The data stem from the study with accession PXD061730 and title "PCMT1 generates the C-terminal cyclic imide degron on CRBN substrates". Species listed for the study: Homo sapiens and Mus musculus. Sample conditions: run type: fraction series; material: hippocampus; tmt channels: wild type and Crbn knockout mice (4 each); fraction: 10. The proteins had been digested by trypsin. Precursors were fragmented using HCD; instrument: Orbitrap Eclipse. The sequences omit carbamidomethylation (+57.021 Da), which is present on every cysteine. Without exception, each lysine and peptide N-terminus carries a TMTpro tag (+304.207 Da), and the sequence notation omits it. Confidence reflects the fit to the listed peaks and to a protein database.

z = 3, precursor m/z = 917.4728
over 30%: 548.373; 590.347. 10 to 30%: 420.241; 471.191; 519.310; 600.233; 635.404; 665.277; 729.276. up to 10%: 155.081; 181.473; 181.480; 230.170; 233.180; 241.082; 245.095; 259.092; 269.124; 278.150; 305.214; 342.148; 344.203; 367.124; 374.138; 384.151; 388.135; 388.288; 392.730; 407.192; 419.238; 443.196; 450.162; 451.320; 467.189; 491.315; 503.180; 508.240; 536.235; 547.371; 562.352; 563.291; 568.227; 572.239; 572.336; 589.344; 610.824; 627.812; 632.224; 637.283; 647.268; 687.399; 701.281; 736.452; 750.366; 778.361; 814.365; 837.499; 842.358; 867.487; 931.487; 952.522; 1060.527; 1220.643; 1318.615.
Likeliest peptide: DVAPPM[Oxidation]EEEIVPGNDTTSPK (firm)
Modifications: oxidation on M6 | Chemical formula: C106[13C]14H194N24[15N]4O42S | Theoretical neutral mass: 2749.3977 Da | Error: -0.4 ppm | Backbone bonds with an ion: 14 of 19 | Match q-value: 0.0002 | From protein: Microtubule-associated protein 4 (Map4, P27546) | Species: Mus musculus | Precursor neutral mass: 2749.397 Da
Ion assignments:
- 155.081: internal PG
- 241.082: internal EE-18
- 245.095: internal PM[Oxidation]
- 259.092: internal EE
- 269.124: internal PGN
- 305.214: cleaved tag
- 342.148: internal PPM[Oxidation]
- 374.138: internal PM[Oxidation]E
- 384.151: internal PGND
- 388.135: internal EEE
- 420.241: b1
- 451.320: y1
- 471.191: internal PPM[Oxidation]E
- 491.315: a2
- 503.180: internal PM[Oxidation]EE
- 519.310: b2
- 548.373: y2
- 562.352: a3
- 572.336: b3-18
- 590.347: b3
- 600.233: internal PPM[Oxidation]EE
- 610.824: y9^2+
- 632.224: internal PM[Oxidation]EEE
- 635.404: y3
- 687.399: b4
- 729.276: internal PPM[Oxidation]EEE
- 736.452: y4
- 837.499: y5
- 867.487: b6-64
- 931.487: b6
- 952.522: y6
- 1060.527: b7
- 1220.643: y9
- 1318.615: b9